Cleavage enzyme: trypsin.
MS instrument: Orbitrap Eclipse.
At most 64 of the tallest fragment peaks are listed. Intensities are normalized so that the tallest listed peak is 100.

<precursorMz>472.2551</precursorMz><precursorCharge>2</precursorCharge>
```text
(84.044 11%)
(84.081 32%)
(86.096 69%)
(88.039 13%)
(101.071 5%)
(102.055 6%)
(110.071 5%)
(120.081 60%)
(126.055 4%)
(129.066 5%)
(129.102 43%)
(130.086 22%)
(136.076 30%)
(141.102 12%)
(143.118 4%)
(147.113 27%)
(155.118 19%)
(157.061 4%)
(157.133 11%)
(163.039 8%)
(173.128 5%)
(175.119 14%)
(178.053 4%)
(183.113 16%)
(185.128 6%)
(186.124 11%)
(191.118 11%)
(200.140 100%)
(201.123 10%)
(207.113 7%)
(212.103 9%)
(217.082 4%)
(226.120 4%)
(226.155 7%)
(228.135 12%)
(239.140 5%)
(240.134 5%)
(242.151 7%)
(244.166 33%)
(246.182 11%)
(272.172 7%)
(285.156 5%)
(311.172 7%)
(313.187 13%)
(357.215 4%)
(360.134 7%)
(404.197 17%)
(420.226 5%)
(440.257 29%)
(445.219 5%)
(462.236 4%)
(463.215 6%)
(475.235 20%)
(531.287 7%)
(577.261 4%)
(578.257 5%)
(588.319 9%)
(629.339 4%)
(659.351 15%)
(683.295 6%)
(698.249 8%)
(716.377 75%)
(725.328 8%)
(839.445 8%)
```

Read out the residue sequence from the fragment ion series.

The 2+ precursor ion, m/z 472.2551, has neutral mass 942.496 Da.

y ladder as read from the C-terminus, with water plus a proton (19.018) as the base:
y1 147.113: +128.095 = K
y2 244.166: +97.053 = P
y3 404.197: +160.031 = C(+57.02)
y4 475.235: +71.038 = A
y5 588.319: +113.084 = L/I
y6 659.351: +71.032 = A
y7 716.377: +57.026 = G
From the final y ion to the whole peptide (MH+): 227.13 = a gap consistent with A + R, or L/I + N, or Q + V

b ions read from the N-terminal end; the starting point is a proton (1.007):
b2 228.135: +227.128 = a gap consistent with A + R, or L/I + N, or Q + V
b3 285.156: +57.021 = G

Combined: [227.128]GALAC[Carbamidomethyl]PK. These steps give only the mass of each gap. Leu and Ile weigh the same, so both are written L.

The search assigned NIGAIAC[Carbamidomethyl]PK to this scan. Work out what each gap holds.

227.128: NI, 227.127 by calculation
Whole peptide: calculated 942.496 Da, measured 942.496.

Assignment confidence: high
Ion assignments:
a2: 200.140
y7: 716.377
immonium L/I: 86.096
y1-H2O: 129.102
y2: 244.166
immonium K-NH3: 84.081
y1: 147.113
y1-NH3: 130.086
y4: 475.235
y3: 404.197
y6: 659.351
int GAIA: 313.187
b2: 228.135
int AI-CO: 157.133
y5: 588.319
y2-H2O: 226.155
int IGA: 242.151
int AI: 185.128
int GA-CO: 101.071
int GA: 129.066
b3: 285.156